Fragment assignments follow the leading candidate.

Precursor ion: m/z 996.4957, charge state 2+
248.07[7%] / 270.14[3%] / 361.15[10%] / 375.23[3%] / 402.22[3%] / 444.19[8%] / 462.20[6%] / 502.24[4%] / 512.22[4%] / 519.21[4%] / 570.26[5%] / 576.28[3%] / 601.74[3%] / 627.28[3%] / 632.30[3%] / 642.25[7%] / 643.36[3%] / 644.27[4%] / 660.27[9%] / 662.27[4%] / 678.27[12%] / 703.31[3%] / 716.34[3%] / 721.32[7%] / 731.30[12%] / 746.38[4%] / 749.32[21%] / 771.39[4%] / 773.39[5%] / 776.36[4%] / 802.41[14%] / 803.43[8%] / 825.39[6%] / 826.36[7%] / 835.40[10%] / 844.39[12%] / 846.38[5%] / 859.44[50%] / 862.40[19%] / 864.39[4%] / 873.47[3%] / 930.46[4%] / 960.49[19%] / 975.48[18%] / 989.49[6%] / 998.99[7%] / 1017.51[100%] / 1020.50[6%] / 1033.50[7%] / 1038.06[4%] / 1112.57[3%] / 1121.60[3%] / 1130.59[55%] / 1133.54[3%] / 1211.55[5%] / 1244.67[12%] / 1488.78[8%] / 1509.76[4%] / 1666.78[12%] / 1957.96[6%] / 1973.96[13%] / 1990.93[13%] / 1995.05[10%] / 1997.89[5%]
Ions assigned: 375.23 y3+, 802.41 y7+, 859.44 y8+, 960.49 y9+, 1017.51 y10+, 1130.59 y11+, 248.07 b2+, 361.15 b3+, 462.20 b4+, 678.27 b6+, 749.32 b7+, 862.40 b8+, 975.48 b9+, 1133.54 b11+, 1112.57 y11-H2O+, 444.19 b4-H2O+, 660.27 b6-H2O+, 731.30 b7-H2O+, 844.39 b8-H2O+, 721.32 a7+
Candidate peptides:
#1 SC(+57.02)LTTDALLGTGGPWSISR [0.99]
Modifications: carbamidomethylation on C2 | Elemental formula: C85H138N24O29S | Precursor error: -0.7 ppm | Intensity explained: 62% | Cleavages seen: 11 of 18 | Protein: IQ domain-containing protein N (Iqcn, A0A1D5RMD1) | Taxon: Mus musculus | Order taken from the database: S1-C2, T5-D6, G13-S16, I17-R19

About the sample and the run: Material from Mus musculus was analysed. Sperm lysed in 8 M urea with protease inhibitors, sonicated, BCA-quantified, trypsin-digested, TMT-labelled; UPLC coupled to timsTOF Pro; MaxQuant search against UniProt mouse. The peptides result from digestion with trypsin. MS/MS acquired on timsTOF Pro. The peak lists were processed by MaxQuant, which moves fragments of known charge to their 1+ m/z.